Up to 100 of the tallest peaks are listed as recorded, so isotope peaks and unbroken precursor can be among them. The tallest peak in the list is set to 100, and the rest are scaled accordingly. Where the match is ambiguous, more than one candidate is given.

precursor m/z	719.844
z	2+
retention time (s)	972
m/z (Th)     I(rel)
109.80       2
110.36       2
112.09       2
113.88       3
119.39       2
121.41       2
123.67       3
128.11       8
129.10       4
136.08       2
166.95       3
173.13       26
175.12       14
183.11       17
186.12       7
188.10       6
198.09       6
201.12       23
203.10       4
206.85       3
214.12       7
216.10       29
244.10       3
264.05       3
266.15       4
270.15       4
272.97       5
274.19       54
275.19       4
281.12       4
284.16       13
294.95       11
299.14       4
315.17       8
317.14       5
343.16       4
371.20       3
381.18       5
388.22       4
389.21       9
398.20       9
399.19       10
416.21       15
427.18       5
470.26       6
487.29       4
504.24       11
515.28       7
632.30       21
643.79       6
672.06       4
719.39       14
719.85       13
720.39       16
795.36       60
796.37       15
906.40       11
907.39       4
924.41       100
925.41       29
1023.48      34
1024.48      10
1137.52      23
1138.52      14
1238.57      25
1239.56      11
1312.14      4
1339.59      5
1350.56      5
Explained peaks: 175.12 [y1], 274.19 [y2], 389.21 [y3], 504.24 [y4], 632.30 [y5], 795.36 [y6], 924.41 [y7], 1023.48 [y8], 1137.52 [y9], 1238.57 [y10], 201.12 [b2], 416.21 [b4], 515.28 [b5], 906.40 [y7-18], 183.11 [b2-18], 284.16 [b3-18], 398.20 [b4-18], 399.19 [b4-17], 173.13 [a2], 388.22 [a4], 487.29 [a5], 186.12 [internal-NV-28], 188.10 [internal-TN-28], 198.09 [internal-TN-18], 203.10 [internal-TT], 214.12 [internal-NV], 216.10 [internal-TN], 315.17 [internal-TNV], 317.14 [internal-TTN], 343.16 [internal-NVE], 112.09 [imm. R-17], 136.08 [imm. Y], 275.19 [y2 isotope], 796.37 [y6 isotope], 907.39 [y7-18 isotope], 925.41 [y7 isotope], 1024.48 [y8 isotope], 1138.52 [y9 isotope], 1239.56 [y10 isotope]
Plausible peptides:
1. VTTNVEYQDDVR (99%)
Calculated mass: 1437.6736 Da | Intensity explained: 81% | Cleavages seen: 10 of 11 | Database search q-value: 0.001 | Neutral mass: 1437.673 Da | Order not shown by the fragments: V1-T2

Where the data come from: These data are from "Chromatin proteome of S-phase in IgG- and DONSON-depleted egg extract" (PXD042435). The sample under study is from Xenopus laevis. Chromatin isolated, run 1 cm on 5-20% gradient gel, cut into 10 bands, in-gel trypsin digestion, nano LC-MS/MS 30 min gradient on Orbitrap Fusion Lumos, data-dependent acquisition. Recorded for this sample: material: egg extract replicating chromatin; fraction: band 10. The sample was digested using trypsin. Data were collected on Orbitrap Fusion Lumos.